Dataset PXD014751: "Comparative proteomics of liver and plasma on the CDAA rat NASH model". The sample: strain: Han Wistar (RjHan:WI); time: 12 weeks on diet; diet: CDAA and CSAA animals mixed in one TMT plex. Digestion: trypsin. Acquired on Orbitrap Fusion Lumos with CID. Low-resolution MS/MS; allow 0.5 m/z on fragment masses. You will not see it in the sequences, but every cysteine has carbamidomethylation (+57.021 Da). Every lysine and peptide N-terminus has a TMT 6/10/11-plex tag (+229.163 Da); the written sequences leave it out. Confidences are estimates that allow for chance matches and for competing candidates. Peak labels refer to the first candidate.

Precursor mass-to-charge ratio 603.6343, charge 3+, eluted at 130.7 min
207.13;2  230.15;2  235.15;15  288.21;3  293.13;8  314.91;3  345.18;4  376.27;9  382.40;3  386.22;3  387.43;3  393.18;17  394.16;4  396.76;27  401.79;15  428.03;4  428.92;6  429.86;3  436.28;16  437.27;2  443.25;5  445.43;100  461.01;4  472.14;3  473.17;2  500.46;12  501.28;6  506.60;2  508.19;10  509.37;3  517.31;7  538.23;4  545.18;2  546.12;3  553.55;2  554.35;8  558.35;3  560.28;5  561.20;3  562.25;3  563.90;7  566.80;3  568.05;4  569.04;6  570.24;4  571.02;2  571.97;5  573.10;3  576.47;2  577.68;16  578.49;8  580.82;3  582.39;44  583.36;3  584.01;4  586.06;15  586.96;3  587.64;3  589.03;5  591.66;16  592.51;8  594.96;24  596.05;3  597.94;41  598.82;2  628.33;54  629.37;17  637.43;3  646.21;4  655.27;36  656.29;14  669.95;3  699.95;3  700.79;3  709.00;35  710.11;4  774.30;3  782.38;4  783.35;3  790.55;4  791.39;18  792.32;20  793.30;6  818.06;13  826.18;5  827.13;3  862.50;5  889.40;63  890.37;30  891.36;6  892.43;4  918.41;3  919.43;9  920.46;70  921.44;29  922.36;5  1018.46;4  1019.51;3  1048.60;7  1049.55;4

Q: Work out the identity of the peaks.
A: [(393.18, "y3 +FAR"), (508.19, "y4 +D"), (655.27, "y5 +F"), (792.32, "y6 +H"), (396.76, "y6^2+"), (889.40, "y7 +P"), (445.43, "y7^2+"), (1018.46, "y8 +E"), (591.66, "y9^2+ +Y"), (386.22, "b2 +GV"), (443.25, "b3 +G"), (628.33, "b5 +GQ"), (791.39, "b6 +Y"), (920.46, "b7 +E"), (577.68, "b9^2+ +PH"), (709.00, "b11^2+ +FD"), (782.38, "b12^2+ +F"), (818.06, "b13^2+ +A"), (376.27, "y3-NH3"), (436.28, "y7-H2O^2+"), (582.39, "y9-H2O^2+"), (500.46, "b8-H2O^2+ or b4"), (597.94, "prec-H2O^3+"), (394.16, "y3 iso1"), (629.37, "b5 iso1"), (656.29, "y5 iso1"), (793.30, "y6 iso1"), (890.37, "y7 iso1"), (921.44, "b7 iso1"), (1019.51, "y8 iso1")]

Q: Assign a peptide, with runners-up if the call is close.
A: GVGGQYEPHFDFAR (prob. 99%)

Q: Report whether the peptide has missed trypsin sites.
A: Count: 0.

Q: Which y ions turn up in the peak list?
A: y3, y4, y5, y6, y7, y8 and y9.

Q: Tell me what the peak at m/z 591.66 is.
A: Ion y9^2+ is the peak at m/z 591.66: the last 9 residues (YEPHFDFAR), charge 2+.